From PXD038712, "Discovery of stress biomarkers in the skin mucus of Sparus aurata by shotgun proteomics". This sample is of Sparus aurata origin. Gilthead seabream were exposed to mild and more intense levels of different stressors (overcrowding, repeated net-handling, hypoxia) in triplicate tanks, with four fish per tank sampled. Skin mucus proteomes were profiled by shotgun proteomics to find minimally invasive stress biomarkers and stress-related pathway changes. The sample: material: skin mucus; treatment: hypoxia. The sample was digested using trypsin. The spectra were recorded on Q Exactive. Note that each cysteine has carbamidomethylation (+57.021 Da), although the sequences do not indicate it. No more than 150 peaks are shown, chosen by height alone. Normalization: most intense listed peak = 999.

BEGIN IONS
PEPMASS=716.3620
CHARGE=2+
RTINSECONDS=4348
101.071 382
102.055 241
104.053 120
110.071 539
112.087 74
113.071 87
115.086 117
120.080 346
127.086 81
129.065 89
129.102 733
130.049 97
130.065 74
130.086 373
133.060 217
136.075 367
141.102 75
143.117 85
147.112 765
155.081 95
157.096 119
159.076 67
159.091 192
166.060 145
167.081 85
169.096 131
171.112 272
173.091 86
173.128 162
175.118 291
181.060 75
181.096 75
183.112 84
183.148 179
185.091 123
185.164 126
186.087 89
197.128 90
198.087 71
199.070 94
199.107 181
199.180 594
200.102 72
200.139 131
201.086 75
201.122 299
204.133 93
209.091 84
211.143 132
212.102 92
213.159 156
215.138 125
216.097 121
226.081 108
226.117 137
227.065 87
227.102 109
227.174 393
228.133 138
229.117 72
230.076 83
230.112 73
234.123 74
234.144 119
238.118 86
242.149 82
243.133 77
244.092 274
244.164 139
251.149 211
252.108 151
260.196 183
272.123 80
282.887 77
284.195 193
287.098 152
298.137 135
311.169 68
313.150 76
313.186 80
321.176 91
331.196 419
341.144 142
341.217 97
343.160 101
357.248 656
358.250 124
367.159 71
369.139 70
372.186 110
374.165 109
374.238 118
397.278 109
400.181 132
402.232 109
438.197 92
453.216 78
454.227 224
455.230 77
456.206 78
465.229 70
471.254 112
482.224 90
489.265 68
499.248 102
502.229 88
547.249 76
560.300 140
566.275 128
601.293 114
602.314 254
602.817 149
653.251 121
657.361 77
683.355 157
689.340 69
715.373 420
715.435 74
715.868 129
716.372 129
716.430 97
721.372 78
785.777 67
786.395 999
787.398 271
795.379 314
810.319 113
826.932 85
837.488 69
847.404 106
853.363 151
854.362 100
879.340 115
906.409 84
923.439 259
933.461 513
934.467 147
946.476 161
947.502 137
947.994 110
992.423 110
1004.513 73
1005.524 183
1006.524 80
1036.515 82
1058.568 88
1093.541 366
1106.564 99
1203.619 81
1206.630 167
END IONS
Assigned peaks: imm. E 102.055 | imm. F 120.080 | a2 129.102 | y1-17 130.086 | y1 147.112 | b2 157.096 | internal-ASA-18 212.102 | internal-ASA 230.112 | y2 234.144 | b3 272.123 | internal-GDN 287.098 | internal-PEA 298.137 | y3-18 313.186 | y3 331.196 | internal-DNL 343.160 | b4-17 369.139 | internal-GDNL 400.181 | y4 402.232 | internal-PEASA 456.206 | y5-18 471.254 | b5-17 482.224 | y5 489.265 | b5 499.248 | y6 560.300 | y7 689.340 | y8 786.395 | y8 13C 787.398 | y9 933.461 | y9 13C 934.467
Proposed peptide: VGDNLFPEASAPSK [firm]
Mods: none | Bond coverage: 11 of 13 | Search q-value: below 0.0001 | Protein match: Adenosine deaminase RNA specific (adar, A0A671WCS5) | Position in protein: 790-803 | Taxon: Sparus aurata